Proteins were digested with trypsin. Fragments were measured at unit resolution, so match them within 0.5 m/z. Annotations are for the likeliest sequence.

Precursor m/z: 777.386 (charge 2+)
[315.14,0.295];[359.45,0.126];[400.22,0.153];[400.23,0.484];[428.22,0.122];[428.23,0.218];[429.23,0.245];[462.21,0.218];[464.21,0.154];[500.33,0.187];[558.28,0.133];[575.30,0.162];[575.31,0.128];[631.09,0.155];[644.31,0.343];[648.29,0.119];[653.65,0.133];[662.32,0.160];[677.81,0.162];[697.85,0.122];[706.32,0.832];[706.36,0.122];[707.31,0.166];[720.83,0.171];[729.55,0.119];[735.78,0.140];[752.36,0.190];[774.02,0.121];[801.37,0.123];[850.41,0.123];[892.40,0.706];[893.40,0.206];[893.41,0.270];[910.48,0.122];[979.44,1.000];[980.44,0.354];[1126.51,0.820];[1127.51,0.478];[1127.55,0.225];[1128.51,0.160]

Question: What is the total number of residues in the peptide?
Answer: The peptide is 15 residues long.

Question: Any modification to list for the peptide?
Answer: None.

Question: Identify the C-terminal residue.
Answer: Residue: lysine (K).

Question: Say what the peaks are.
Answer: 706.32 [y7+]; 892.40 [y8+]; 979.44 [y9+]; 1126.51 [y10+]; 720.83 [y14++]; 315.14 [b4+]; 428.23 [b5+]; 575.30 [b6+]; 662.32 [b7+]; 644.31 [b7-H2O+]; 400.23 [a5+]; 893.40 [y8+ 13C]; 980.44 [y9+ 13C]; 1127.51 [y10+ 13C]

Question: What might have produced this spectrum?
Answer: LSGGIFSWGSENTAK
ID confidence: near certain

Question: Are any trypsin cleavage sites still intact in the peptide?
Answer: It has none.